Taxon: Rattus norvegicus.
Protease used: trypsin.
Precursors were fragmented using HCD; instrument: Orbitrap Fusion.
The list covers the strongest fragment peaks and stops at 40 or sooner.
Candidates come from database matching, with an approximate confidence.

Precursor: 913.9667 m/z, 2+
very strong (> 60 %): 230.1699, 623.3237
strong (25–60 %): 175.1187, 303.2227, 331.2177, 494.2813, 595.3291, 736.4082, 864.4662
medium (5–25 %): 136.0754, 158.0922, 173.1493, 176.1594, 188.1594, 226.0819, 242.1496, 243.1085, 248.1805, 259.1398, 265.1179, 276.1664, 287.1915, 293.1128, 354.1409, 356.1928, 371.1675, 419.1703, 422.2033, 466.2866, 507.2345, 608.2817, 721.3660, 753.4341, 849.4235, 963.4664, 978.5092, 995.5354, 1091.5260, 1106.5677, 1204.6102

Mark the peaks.
175.1187 -> y1; 276.1664 -> y2; 507.2345 -> y4; 608.2817 -> y5; 721.3660 -> y6; 849.4235 -> y7; 963.4664 -> y8; 1091.5260 -> y9; 1204.6102 -> y10; 331.2177 -> b1; 494.2813 -> b2; 623.3237 -> b3; 736.4082 -> b4; 864.4662 -> b5; 978.5092 -> b6; 1106.5677 -> b7; 158.0922 -> y1-NH3; 259.1398 -> y2-NH3; 419.1703 -> y3-NH3; 303.2227 -> a1; 466.2866 -> a2; 595.3291 -> a3; 242.1496 -> int LQ; 243.1085 -> int QN; 265.1179 -> int YE-CO; 293.1128 -> int YE; 356.1928 -> int LQN; 371.1675 -> int QNQ; 136.0754 -> imm Y; 230.1699 -> cleaved tag

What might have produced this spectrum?
[+229.1629]-TYELQNQLTAC[+57.0215]TR
Probability correct: 0.99
Runners-up: none

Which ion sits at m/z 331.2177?
The ion at m/z 331.2177 is b1, corresponding to the first residue (T), charge 1+.

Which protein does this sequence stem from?
Fibronectin type III and SPRY domain-containing protein 1 (Fsd1, A0A9K3Y875), residues 77 to 89.

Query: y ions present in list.
y1, y2, y4, y5, y6, y7, y8, y9 and y10.

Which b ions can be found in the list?
b1, b2, b3, b4, b5, b6 and b7.